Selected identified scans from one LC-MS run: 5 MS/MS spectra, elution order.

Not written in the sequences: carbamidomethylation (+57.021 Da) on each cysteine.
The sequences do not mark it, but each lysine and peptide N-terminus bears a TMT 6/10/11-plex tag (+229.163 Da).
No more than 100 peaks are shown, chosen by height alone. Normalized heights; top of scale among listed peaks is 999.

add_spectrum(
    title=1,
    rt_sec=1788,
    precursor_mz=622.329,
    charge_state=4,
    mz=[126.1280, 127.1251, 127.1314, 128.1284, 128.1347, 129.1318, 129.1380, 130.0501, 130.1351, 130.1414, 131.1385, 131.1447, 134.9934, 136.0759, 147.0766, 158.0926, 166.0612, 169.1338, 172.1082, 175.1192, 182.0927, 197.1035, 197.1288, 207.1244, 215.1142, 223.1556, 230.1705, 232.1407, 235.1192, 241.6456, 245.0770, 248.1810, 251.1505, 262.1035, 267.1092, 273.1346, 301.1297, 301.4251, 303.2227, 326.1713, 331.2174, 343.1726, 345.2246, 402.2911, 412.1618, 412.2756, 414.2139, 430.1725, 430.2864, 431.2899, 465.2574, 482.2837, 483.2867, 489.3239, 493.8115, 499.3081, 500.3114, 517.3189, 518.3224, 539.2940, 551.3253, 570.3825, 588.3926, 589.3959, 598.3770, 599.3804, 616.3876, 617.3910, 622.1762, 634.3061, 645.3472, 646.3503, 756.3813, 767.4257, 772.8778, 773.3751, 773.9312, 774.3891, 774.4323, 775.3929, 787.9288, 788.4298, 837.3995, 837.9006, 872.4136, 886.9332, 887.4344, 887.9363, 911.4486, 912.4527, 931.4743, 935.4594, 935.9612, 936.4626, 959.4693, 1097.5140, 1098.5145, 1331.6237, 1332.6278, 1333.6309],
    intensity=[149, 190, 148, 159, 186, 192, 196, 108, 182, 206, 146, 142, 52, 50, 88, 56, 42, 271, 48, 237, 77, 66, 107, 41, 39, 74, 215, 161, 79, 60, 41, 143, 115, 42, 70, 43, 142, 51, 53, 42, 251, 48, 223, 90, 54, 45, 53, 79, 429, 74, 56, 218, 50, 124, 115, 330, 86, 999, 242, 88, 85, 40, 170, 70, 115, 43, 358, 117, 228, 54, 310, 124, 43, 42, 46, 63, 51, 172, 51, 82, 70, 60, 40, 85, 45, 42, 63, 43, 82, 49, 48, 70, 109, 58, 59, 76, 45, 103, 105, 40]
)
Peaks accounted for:
- 517.3189: b3
- 430.2864: b2
- 616.3876: b4
- 499.3081: b3-H2O
- 645.3472: y5
- 169.1338: VP-CO internal
- 331.2174: b1
- 518.3224: b3 M+1
- 175.1192: y1
- 345.2246: y3
- 482.2837: y4
- 230.1705: intact tag
- 130.1414: tag reporter
- 129.1380: tag reporter
- 129.1318: tag reporter
- 127.1251: tag reporter
- 128.1347: tag reporter
- 130.1351: tag reporter
- 774.3891: y6
- 588.3926: a4
- 232.1407: y2
- 128.1284: tag reporter
- 126.1280: tag reporter
- 127.1314: tag reporter
- 131.1385: tag reporter
- 301.1297: YH internal
- 131.1447: tag reporter
- 489.3239: a3
- 646.3503: y5 M+1
- 617.3910: b4 M+1
- 598.3770: b4-H2O
- 251.1505: HL internal
- 935.9612: y16 2+ M+1
- 197.1288: VP internal
- 1332.6278: y11 M+1
- 1331.6237: y11
- 402.2911: a2
- 539.2940: PVEGR internal
- 500.3114: b3-H2O M+1
- 837.9006: y14 2+ M+1
- 775.3929: y6 M+1
- 911.4486: y7
- 235.1192: PH internal
- 430.1725: HEY internal
- 1097.5140: y9
- 431.2899: b2 M+1
- 223.1556: HL-CO internal
- 787.9288: b13 2+
- 935.4594: y16 2+
- 589.3959: a4 M+1
- 267.1092: EH internal
- 773.3751: y13 2+ M+1
- 887.4344: y15 2+ M+1
- 788.4298: b13 2+ M+1
- 241.6456: y4 2+
- 936.4626: y16 2+ M+2
- 158.0926: y1-NH3
- 465.2574: y4-NH3
- 412.1618: HEY-H2O internal
- 414.2139: YHL internal
- 303.2227: a1
- 136.0759: Imm-Y
- 483.2867: y4 M+1
- 912.4527: y7 M+1
- 343.1726: EGR internal
- 772.8778: y13 2+
- 412.2756: b2-H2O
- 1098.5145: y9 M+1
- 273.1346: YH-CO internal
- 756.3813: y6-H2O
- 599.3804: b4-H2O M+1
- 887.9363: y15 2+ M+2
- 886.9332: y15 2+
- 326.1713: PVE internal
- 207.1244: PH-CO internal
- 837.3995: y14 2+
- 1333.6309: y11 M+2
- 215.1142: y2-NH3
Candidates: {"TVSVPVEGRPHGEHEYHLGR with an M+1 precursor": "99%"}
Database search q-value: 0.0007

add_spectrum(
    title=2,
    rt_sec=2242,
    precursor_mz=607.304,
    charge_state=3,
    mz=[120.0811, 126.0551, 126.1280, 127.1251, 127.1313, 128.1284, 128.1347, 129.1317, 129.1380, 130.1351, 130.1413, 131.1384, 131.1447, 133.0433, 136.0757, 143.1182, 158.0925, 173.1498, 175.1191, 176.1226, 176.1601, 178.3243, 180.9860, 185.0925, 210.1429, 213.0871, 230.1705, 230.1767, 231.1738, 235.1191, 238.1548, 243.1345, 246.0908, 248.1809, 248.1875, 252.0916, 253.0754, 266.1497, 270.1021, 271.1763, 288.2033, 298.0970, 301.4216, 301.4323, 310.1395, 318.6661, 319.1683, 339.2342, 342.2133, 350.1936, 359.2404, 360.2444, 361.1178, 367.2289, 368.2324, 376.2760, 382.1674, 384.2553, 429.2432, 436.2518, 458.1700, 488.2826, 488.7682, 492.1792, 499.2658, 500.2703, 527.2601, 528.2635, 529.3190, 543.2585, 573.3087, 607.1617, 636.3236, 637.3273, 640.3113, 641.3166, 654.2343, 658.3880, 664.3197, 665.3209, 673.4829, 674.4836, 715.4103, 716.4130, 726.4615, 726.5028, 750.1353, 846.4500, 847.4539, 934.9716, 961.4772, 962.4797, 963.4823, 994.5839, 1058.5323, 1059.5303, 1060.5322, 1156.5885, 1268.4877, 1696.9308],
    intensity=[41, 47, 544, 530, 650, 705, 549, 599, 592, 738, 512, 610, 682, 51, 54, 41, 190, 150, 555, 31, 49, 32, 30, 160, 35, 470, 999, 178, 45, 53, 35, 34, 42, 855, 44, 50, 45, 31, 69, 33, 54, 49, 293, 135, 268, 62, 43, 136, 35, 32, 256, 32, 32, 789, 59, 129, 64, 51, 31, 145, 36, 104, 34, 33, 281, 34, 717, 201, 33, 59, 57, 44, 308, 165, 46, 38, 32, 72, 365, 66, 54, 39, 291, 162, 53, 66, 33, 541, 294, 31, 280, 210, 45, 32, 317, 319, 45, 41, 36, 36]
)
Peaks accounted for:
- 230.1705: intact tag
- 367.2289: b1
- 130.1351: tag reporter
- 527.2601: b2
- 128.1284: tag reporter
- 131.1447: tag reporter
- 127.1313: tag reporter
- 131.1384: tag reporter
- 129.1317: tag reporter
- 129.1380: tag reporter
- 175.1191: y1
- 128.1347: tag reporter
- 126.1280: tag reporter
- 846.4500: y8
- 127.1251: tag reporter
- 130.1413: tag reporter
- 213.0871: PD internal
- 664.3197: b3
- 1059.5303: y10 M+1
- 1058.5323: y10
- 636.3236: a3
- 847.4539: y8 M+1
- 715.4103: y7
- 499.2658: a2
- 961.4772: y9
- 310.1395: PPD internal
- 359.2404: y3
- 962.4797: y9 M+1
- 528.2635: b2 M+1
- 158.0925: y1-NH3
- 637.3273: a3 M+1
- 716.4130: y7 M+1
- 185.0925: PD-CO internal
- 339.2342: a1
- 488.2826: y4
- 658.3880: y6
- 270.1021: CH-CO internal
- 665.3209: b3 M+1
- 368.2324: b1 M+1
- 288.2033: y2
- 235.1191: HP internal
- 133.0433: Imm-C(cam)
- 298.0970: CH internal
- 1060.5322: y10 M+2
- 231.1738: intact tag M+1
- 963.4823: y9 M+2
- 246.0908: MGG internal
- 458.1700: PDMGG internal
- 342.2133: y3-NH3
- 500.2703: a2 M+1
- 243.1345: LE internal
- 271.1763: y2-NH3
- 360.2444: y3 M+1
- 361.1178: DMGG internal
- 176.1226: y1 M+1
Candidates: {"HCHPPDMGGLEALR with an M+1 precursor": "99%"}
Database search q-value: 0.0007

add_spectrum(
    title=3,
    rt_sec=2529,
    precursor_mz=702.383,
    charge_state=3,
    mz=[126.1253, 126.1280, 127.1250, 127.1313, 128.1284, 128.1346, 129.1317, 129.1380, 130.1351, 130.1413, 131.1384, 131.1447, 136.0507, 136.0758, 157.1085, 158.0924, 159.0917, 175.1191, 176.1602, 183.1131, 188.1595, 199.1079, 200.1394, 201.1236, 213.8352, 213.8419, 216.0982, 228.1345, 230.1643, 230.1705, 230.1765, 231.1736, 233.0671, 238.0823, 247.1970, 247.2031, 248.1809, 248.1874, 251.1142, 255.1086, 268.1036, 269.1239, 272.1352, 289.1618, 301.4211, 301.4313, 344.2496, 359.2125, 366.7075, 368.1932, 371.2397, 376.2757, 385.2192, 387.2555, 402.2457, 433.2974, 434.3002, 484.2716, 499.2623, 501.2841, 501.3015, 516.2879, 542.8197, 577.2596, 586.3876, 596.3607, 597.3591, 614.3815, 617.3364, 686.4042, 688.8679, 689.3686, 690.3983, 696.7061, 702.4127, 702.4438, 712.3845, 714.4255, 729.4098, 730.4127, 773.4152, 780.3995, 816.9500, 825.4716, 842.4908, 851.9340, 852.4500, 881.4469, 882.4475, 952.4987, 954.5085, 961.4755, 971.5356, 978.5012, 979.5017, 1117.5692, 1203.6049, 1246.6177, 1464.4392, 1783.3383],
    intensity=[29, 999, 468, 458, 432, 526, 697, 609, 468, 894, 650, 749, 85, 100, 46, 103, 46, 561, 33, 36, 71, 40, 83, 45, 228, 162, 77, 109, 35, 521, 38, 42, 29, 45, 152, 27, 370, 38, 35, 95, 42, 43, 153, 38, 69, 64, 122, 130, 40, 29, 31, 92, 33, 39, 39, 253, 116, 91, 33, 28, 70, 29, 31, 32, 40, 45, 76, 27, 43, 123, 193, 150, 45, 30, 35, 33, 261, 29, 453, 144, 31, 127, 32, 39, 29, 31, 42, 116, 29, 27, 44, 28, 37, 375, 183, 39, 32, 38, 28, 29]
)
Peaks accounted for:
- 126.1280: tag reporter
- 130.1413: tag reporter
- 131.1447: tag reporter
- 129.1317: tag reporter
- 131.1384: tag reporter
- 129.1380: tag reporter
- 175.1191: y1
- 128.1346: tag reporter
- 230.1705: intact tag
- 127.1250: tag reporter
- 130.1351: tag reporter
- 127.1313: tag reporter
- 729.4098: b4
- 128.1284: tag reporter
- 978.5012: y8
- 712.3845: b4-NH3
- 688.8679: y11 2+
- 979.5017: y8 M+1
- 272.1352: y2-NH3
- 689.3686: y11 2+ M+1
- 730.4127: b4 M+1
- 780.3995: y6
- 881.4469: y7
- 228.1345: NL internal
- 158.0924: y1-NH3
- 136.0758: Imm-Y
- 484.2716: b2-NH3
- 200.1394: NL-CO internal
- 216.0982: TN internal
- 597.3591: b3-NH3
- 501.3015: b2
- 157.1085: y1-H2O
- 954.5085: b6-NH3
- 617.3364: y5
- 231.1736: intact tag M+1
- 852.4500: b12 2+
- 586.3876: a3
- 199.1079: PT internal
- 825.4716: b5-NH3
- 402.2457: y3
- 387.2555: b1
- 1117.5692: y9-NH3
- 289.1618: y2
- 1246.6177: y10-NH3
- 971.5356: b6
- 499.2623: y4-NH3
- 385.2192: y3-NH3
- 577.2596: PTYTN internal
- 696.7061: prec-NH3 3+
- 516.2879: y4
- 842.4908: b5
- 126.1253: tag reporter
- 882.4475: y7 M+1
- 961.4755: y8-NH3
- 614.3815: b3
Candidates: {"R(+0.98)NLDIERPTYTNLNR": "90%"}
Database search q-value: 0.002

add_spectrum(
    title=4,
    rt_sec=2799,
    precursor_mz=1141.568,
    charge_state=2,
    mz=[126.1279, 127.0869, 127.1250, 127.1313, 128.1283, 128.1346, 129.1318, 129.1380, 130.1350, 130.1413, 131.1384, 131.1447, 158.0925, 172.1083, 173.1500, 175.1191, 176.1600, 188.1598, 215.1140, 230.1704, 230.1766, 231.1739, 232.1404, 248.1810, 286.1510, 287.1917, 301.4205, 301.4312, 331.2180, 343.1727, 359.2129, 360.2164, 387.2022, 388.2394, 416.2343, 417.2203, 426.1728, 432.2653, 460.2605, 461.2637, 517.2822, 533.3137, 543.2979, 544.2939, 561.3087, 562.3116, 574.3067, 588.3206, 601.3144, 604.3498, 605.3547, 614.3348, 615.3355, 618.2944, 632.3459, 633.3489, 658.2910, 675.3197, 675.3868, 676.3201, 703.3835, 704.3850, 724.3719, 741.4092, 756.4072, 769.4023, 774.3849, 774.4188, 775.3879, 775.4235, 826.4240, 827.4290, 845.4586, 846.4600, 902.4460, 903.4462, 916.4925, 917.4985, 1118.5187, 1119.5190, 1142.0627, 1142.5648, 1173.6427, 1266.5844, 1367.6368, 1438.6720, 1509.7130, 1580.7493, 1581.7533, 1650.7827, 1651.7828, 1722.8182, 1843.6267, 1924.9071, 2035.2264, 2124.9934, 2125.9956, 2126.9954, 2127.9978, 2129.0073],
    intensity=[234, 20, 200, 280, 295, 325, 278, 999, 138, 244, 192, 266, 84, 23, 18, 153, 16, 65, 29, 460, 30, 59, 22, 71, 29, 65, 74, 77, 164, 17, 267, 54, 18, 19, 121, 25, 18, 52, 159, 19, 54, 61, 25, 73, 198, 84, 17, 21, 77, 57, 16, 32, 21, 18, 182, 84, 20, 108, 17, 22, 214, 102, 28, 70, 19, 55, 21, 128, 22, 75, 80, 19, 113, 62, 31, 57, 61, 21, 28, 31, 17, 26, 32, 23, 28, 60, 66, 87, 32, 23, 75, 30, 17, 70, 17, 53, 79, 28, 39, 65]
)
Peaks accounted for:
- 129.1380: tag reporter
- 230.1704: intact tag
- 128.1346: tag reporter
- 128.1283: tag reporter
- 127.1313: tag reporter
- 129.1318: tag reporter
- 359.2129: b1
- 131.1447: tag reporter
- 130.1413: tag reporter
- 126.1279: tag reporter
- 703.3835: b5
- 127.1250: tag reporter
- 561.3087: b3
- 131.1384: tag reporter
- 632.3459: b4
- 331.2180: a1
- 460.2605: b2
- 175.1191: y1
- 130.1350: tag reporter
- 774.4188: b6
- 845.4586: b7
- 675.3197: y9
- 704.3850: b5 M+1
- 633.3489: b4 M+1
- 158.0925: y1-NH3
- 562.3116: b3 M+1
- 775.4235: b6 M+1
- 846.4600: b7 M+1
- 916.4925: b8
- 533.3137: a3
- 231.1739: intact tag M+1
- 604.3498: a4
- 360.2164: b1 M+1
- 432.2653: a2
- 614.3348: b4-H2O
- 902.4460: y11
- 1119.5190: y13 M+1
- 286.1510: y3-NH3
- 215.1140: y2-NH3
- 1118.5187: y13
- 417.2203: y5
- 543.2979: b3-H2O
- 1650.7827: y19
- 232.1404: y2
- 676.3201: y9 M+1
- 615.3355: b4-H2O M+1
- 774.3849: y10
- 917.4985: b8 M+1
- 658.2910: y9-NH3
- 461.2637: b2 M+1
- 756.4072: b6-H2O
- 618.2944: y8
- 343.1727: y4-NH3
- 675.3868: a5
- 605.3547: a4 M+1
Candidates: {"Q(+0.98)TTAAAAATFSEQVGGGSGGAGR": "99%"}

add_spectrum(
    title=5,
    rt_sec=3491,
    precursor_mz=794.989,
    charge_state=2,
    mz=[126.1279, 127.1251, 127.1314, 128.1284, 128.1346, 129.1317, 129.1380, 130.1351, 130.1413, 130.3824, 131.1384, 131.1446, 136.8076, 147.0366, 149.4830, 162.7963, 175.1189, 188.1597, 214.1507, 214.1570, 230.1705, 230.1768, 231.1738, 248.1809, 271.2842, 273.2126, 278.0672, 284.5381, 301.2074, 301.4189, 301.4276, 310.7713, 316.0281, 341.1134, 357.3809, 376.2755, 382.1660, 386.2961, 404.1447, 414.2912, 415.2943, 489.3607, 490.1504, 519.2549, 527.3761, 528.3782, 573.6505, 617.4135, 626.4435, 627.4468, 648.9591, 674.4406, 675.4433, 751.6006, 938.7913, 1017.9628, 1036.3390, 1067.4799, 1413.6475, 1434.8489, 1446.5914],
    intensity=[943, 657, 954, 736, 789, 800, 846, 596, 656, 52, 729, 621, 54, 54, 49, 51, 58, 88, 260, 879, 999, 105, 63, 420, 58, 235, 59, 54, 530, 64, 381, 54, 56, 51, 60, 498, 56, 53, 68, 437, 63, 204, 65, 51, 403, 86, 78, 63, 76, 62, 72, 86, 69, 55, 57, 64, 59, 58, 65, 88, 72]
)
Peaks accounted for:
- 230.1705: intact tag
- 127.1314: tag reporter
- 126.1279: tag reporter
- 129.1380: tag reporter
- 129.1317: tag reporter
- 128.1346: tag reporter
- 128.1284: tag reporter
- 131.1384: tag reporter
- 127.1251: tag reporter
- 130.1413: tag reporter
- 131.1446: tag reporter
- 130.1351: tag reporter
- 301.2074: b1
- 376.2755: y1
- 414.2912: b2
- 527.3761: b3
- 273.2126: a1
- 489.3607: y2
- 674.4406: y4
- 528.3782: b3 M+1
- 626.4435: b4
- 675.4433: y4 M+1
- 415.2943: b2 M+1
- 617.4135: y3
- 231.1738: intact tag M+1
- 627.4468: b4 M+1
- 386.2961: a2
Candidates: {"ALLVCQGQLK with an M+1 precursor": "99%"}
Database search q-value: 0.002

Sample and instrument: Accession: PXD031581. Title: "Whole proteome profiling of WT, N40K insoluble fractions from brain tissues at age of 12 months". Organism: Mus musculus. Recorded for this sample: run type: fraction series; material: hippocampus; time: 12 months of age; extract: RIPA-insoluble fraction (8 M urea, 2% SDS); tmt mix: wild type and N40K transgenic; fraction: 35. enzyme=trypsin. Run on Q Exactive HF, fragmented with HCD.